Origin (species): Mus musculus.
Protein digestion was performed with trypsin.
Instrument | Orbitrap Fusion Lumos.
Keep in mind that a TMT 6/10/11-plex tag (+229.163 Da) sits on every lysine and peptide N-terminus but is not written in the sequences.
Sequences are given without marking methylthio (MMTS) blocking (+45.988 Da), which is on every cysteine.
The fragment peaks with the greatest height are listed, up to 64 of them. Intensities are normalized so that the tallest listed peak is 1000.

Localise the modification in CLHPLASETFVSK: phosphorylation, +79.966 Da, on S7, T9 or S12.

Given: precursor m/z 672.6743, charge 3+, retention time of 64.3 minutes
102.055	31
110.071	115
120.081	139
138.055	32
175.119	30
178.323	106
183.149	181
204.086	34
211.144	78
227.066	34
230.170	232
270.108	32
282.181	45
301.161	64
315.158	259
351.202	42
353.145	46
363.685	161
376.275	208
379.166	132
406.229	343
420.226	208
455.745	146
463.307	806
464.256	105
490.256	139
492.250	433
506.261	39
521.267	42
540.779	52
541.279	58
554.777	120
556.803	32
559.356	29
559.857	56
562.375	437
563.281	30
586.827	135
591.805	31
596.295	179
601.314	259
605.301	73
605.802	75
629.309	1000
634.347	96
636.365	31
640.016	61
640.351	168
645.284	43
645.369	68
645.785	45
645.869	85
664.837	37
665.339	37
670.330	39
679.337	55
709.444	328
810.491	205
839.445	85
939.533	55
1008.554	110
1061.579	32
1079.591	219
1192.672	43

The modification must be on S7, not on T9, to fit y5 at 810.491 and y6 at 939.533. Localization to S7 is in line with y2 at 463.307, y3 at 562.375 and y4 at 709.444; localization to S12 is not. Site = S7; peptide = CLHPLAS(+79.97)ETFVSK.

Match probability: 99%
Ions assigned: {"376.28": "y1", "463.31": "y2", "562.38": "y3", "709.44": "y4", "810.49": "y5", "939.53": "y6", "379.17": "b1", "492.25": "b2", "629.31": "b3", "315.16": "b3^2", "363.69": "b4^2", "839.45": "b5", "420.23": "b5^2", "455.75": "b6^2", "1008.55": "y7-H3PO4", "1079.59": "y8-H3PO4", "1192.67": "y9-H3PO4", "645.37": "y10-H3PO4^2", "490.26": "b7-H3PO4^2", "554.78": "b8-H3PO4^2", "605.30": "b9-H3PO4^2", "645.28": "b9-H2O^2", "464.26": "a2", "601.31": "a3", "640.02": "p-H3PO4^3", "183.15": "internal PL-CO", "211.14": "internal PL", "282.18": "internal PLA", "102.06": "Imm-E", "110.07": "Imm-H", "120.08": "Imm-F", "230.17": "cleaved tag", "605.80": "b9-H3PO4^2 M+1", "645.79": "b9-H2O^2 M+1", "645.87": "y10-H3PO4^2 M+1"}